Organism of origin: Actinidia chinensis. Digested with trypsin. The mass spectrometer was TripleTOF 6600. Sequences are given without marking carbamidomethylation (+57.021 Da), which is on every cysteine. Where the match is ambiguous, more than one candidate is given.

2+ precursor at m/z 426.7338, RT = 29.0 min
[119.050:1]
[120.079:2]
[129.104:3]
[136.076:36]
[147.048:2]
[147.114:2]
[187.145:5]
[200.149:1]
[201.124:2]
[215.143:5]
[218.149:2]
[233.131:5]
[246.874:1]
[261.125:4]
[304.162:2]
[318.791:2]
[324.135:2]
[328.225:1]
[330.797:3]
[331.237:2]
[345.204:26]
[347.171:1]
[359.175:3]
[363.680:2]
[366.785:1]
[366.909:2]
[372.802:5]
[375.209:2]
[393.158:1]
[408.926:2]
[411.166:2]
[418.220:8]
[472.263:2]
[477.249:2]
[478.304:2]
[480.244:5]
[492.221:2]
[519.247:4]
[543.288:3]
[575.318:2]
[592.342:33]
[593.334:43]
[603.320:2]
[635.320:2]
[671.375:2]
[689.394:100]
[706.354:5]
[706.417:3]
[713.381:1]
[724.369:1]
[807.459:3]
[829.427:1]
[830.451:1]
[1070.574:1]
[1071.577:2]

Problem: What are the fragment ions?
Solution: 120.079 immonium F, 129.104 y(1)-H2O, 136.076 immonium Y, 147.114 y(1), 201.124 y(2)-NH3, 218.149 y(2), 233.131 a(2), 261.125 b(2), 331.237 y(3), 345.204 y(6)(2+), 347.171 a(3), 359.175 internal-PNF, 418.220 prec-NH3(2+), 478.304 y(4), 575.318 y(5)-NH3, 592.342 y(5), 635.320 b(5), 689.394 y(6), 706.354 b(6)

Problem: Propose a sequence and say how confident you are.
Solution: {"YPNFLAK": 0.99}

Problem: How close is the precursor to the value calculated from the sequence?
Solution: Theory gives m/z 426.7343; the error is then -1.3 ppm.